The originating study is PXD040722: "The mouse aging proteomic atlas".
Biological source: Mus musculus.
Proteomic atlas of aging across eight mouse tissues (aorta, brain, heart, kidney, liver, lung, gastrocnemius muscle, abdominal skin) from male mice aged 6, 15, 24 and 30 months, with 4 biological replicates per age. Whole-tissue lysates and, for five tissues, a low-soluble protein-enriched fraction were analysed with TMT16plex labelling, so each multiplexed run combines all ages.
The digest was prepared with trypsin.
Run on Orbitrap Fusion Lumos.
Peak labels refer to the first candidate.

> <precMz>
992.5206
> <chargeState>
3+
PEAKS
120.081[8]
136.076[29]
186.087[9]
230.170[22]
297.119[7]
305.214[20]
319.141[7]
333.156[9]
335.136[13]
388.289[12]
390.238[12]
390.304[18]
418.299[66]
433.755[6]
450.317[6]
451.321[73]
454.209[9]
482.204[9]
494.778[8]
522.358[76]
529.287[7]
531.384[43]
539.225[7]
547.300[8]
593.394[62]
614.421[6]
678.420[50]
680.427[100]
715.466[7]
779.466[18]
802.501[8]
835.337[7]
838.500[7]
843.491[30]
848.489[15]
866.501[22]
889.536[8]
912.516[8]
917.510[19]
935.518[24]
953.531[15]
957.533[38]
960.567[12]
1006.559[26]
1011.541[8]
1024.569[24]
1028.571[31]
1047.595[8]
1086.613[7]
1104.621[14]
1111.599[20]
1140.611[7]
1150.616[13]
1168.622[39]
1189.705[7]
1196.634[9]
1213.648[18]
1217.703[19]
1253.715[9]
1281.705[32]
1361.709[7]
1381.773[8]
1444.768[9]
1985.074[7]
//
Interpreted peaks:
y1: 451.321
y2: 522.358
y3: 593.394
y4: 680.427
y5: 843.491
y6: 957.533
y7: 1028.571
y9: 1213.648
b1: 418.299
b2: 531.384
b3: 678.420
b4: 779.466
b5: 866.501
b6: 953.531
b7: 1024.569
b8: 1111.599
b9: 1168.622
b10: 1281.705
b11: 1444.768
y7-NH3: 1011.541
y9-NH3: 1196.634
b3-CH4SO: 614.421
b4-CH4SO: 715.466
b5-CH4SO: 802.501
b5-H2O: 848.489
b6-CH4SO: 889.536
b6-H2O: 935.518
b7-CH4SO: 960.567
b7-H2O: 1006.559
b8-CH4SO: 1047.595
b9-CH4SO: 1104.621
b9-H2O: 1150.616
b10-CH4SO: 1217.703
a1: 390.304
a5: 838.500
a10: 1253.715
int(GQ): 186.087
int(GNF): 319.141
int(FGQ): 333.156
int(YGN): 335.136
int(YGNF): 482.204
immonium F: 120.081
immonium Y: 136.076
tag ion: 305.214
Potential peptides:
1. [+304.2071]-ILM[+15.9949]TSSASGIYGNFGQANYSAAK[+304.2071]	confident
Mods: a TMTpro tag on the N-terminus, oxidation on M3 and a TMTpro tag on K23; Chemical formula: C119[13C]14H209N29[15N]4O41S; Precursor error: +1.5 ppm; Matched intensity: 86%; Observed mass: 2974.540 Da